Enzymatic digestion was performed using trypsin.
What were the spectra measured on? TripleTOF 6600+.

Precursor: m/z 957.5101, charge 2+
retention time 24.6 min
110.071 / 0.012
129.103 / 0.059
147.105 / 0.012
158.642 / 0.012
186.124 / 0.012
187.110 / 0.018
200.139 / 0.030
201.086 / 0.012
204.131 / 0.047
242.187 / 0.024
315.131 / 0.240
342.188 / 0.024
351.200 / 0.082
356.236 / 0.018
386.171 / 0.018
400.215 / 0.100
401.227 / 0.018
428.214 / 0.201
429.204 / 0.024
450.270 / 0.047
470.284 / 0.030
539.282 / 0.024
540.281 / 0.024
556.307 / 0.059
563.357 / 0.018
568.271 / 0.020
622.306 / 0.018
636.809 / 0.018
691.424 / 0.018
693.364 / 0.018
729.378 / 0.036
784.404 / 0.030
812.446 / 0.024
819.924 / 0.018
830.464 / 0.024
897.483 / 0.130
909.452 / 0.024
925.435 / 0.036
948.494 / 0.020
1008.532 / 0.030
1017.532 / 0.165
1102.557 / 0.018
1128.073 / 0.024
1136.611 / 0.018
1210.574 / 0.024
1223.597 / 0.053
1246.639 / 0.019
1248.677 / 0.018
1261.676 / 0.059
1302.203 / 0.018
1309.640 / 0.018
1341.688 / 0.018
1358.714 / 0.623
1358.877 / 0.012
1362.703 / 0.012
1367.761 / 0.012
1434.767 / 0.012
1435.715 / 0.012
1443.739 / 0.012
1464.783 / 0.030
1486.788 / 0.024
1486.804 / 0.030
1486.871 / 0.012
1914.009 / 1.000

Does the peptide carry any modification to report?
No, none to report.

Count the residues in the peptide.
The peptide has 17 residues.

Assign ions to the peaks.
1914.009 prec | 1358.714 y12 | 315.131 b3 | 428.214 b4 | 1017.532 y9 | 897.483 b8 | 400.215 a4 | 351.200 y3 | 556.307 b5 | 1261.676 y11 | 129.103 y1-H2O | 1223.597 b11 | 204.131 y2 | 450.270 y4 | 784.404 b7 | 1486.804 y13 | 539.282 b5-NH3 | 242.187 LK internal | 948.494 prec-H2O++ | 568.271 PNDQL internal | 563.357 y5 | 187.110 y2-NH3 | 691.424 y6 | 1341.688 y12-NH3 | 186.124 y2-H2O | 201.086 b2

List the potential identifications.
AENLKPMLPNDQLVFGK
Assignment confidence: 0.99

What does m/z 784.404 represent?
At m/z 784.404 the ion is b7, which denotes the first 7 residues (AENLKPM), charge 1+.

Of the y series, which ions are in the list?
y2, y3, y4, y5, y6, y9, y11, y12 and y13.

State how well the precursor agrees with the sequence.
The computed m/z is 957.5113; the error is therefore -1.3 ppm.